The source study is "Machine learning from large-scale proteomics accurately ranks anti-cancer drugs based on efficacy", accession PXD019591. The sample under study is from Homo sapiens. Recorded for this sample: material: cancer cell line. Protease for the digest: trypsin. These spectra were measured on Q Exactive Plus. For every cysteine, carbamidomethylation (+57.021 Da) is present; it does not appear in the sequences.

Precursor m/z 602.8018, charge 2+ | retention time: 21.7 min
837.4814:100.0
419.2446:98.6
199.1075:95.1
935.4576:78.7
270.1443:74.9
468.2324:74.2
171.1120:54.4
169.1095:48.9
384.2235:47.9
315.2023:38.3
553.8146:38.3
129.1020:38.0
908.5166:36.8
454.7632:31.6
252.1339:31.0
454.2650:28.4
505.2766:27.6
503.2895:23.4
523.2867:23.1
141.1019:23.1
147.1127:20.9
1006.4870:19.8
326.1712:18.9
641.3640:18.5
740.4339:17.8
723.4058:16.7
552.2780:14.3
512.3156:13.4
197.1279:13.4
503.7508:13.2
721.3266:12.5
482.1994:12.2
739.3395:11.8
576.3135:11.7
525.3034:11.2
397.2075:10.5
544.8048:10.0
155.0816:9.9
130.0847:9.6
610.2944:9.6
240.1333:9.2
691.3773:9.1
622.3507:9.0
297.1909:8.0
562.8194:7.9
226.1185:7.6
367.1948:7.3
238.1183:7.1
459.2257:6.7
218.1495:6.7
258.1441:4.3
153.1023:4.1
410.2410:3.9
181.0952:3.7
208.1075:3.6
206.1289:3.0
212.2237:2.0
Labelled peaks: 129.1020 (y1-H2O), 130.0847 (y1-NH3), 147.1127 (y1), 171.1120 (a2), 181.0952 (b2-H2O), 197.1279 (internal PV), 199.1075 (b2), 218.1495 (y2), 240.1333 (internal EK-H2O), 252.1339 (b3-H2O), 258.1441 (internal EK), 270.1443 (b3), 297.1909 (y3-H2O), 315.2023 (y3), 326.1712 (internal PVE), 367.1948 (b4), 384.2235 (y4-H3PO4), 397.2075 (internal APVE), 419.2446 (y8-H3PO4^2), 454.2650 (internal PVEK), 454.7632 (y9-H3PO4^2), 459.2257 (y8-H2O^2), 468.2324 (y8^2), 482.1994 (y4), 503.2895 (y10-H3PO4^2), 503.7508 (y9^2), 512.3156 (y5-H3PO4), 552.2780 (y10^2), 553.8146 (precursor-H3PO4^2), 610.2944 (y5), 622.3507 (internal PAPVEK), 641.3640 (y6-H3PO4), 721.3266 (y6-H2O), 723.4058 (b7), 739.3395 (y6), 740.4339 (y7-H3PO4), 837.4814 (y8-H3PO4), 908.5166 (y9-H3PO4), 935.4576 (y8), 1006.4870 (y9)
First choice: TPAPVEKS[+79.9663]PAK (prob. 99%)
Modifications: phosphorylation on S8
Formula: C50H86N13O19P
Mass error: -0.8 ppm
Matched intensity: 85%
Bonds covered: 10 of 10
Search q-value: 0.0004
Source protein: Histone H1.5 (H1-5, P16401)
Measured neutral mass: 1203.589 Da
Termini: one end was not made by the enzyme